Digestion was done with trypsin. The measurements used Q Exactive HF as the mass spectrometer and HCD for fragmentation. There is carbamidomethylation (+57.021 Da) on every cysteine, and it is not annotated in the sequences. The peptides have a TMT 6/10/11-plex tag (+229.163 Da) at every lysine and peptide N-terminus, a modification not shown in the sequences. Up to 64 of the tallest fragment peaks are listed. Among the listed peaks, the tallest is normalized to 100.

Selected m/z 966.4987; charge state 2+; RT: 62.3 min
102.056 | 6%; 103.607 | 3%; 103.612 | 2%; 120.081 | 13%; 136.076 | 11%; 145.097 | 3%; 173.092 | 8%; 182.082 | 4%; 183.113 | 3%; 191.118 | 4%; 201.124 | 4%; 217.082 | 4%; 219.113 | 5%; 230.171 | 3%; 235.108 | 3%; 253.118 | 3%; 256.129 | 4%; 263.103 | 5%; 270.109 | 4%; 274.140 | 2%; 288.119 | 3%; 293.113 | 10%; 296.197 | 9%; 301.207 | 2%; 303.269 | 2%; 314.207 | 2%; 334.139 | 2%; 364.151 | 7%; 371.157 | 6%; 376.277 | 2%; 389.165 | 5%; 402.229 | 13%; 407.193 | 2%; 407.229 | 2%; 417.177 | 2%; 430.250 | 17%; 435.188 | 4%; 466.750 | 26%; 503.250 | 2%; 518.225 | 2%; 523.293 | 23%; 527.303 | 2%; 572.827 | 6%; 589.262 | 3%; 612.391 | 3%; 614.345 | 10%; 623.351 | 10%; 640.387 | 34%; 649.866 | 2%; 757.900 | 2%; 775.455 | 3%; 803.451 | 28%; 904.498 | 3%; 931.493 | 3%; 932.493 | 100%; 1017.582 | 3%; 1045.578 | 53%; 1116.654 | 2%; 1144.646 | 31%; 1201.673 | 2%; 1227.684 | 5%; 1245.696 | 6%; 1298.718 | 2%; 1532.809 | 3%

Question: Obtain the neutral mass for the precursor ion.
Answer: A neutral mass of 1930.983 Da follows from (m/z − 1.00728) × 2.

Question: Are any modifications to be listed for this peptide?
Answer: No modification to report.

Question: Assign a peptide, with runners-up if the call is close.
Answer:
1. AEPLYELVTATDFAY [0.99]

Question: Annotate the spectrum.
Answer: 182.08 -> y1 | 253.12 -> y2 | 301.21 -> b1 | 430.25 -> b2 | 527.30 -> b3 | 640.39 -> b4 | 803.45 -> b5 | 932.49 -> b6 | 1045.58 -> b7 | 1144.65 -> b8 | 1245.70 -> b9 | 1532.81 -> b12 | 235.11 -> y2-H2O | 1227.68 -> b9-H2O | 1298.72 -> b10-H2O | 612.39 -> a4 | 775.46 -> a5 | 904.50 -> a6 | 1017.58 -> a7 | 1116.65 -> a8 | 145.10 -> TA-CO internal | 173.09 -> TA internal | 183.11 -> VT-H2O internal | 191.12 -> FA-CO internal | 201.12 -> VT internal | 217.08 -> TD internal | 219.11 -> FA internal | 256.13 -> TAT-H2O internal | 263.10 -> DF internal | 270.11 -> ATD-H2O internal | 274.14 -> TAT internal | 288.12 -> ATD internal | 293.11 -> YE internal | 296.20 -> LVT-H2O internal | 314.21 -> LVT internal | 334.14 -> DFA internal | 364.15 -> TDF internal | 389.17 -> TATD internal | 435.19 -> ATDF internal | 503.25 -> EPLY internal | 102.06 -> Imm-E | 120.08 -> Imm-F | 136.08 -> Imm-Y | 230.17 -> cleaved tag

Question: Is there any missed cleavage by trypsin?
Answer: It has none.

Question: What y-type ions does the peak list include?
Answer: y1 and y2.